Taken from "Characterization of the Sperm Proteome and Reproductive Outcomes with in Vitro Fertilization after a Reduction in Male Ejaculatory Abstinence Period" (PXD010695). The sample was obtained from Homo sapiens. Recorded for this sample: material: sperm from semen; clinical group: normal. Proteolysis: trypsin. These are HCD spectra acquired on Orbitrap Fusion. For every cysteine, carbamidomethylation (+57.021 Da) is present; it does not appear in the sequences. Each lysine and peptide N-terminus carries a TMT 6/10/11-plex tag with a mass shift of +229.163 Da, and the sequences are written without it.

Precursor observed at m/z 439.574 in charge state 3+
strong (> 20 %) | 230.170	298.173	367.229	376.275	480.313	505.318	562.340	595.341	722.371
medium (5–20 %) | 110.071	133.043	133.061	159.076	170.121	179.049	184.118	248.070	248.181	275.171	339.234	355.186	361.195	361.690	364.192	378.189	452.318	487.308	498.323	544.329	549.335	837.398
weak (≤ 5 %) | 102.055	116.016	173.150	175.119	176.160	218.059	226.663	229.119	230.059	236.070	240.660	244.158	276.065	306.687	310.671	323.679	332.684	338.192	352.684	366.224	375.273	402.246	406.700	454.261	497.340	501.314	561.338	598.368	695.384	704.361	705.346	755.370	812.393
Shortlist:
1. HLDDACK (prob. 0.75)
2. none of these (prob. 0.25)
Neutral mass: 1315.700 Da
Assigned peaks:
mz,ion
110.071,H immonium
133.043,C(cam) immonium
184.118,b1^2
229.119,int LD
230.170,tag ion
240.660,b2^2
298.173,b3^2
339.234,a1
352.684,y4-H2O^2
361.690,y4^2
367.229,b1
376.275,y1
452.318,a2
480.313,b2
595.341,b3
704.361,y4-H2O
705.346,y4-NH3
722.371,y4
837.398,y5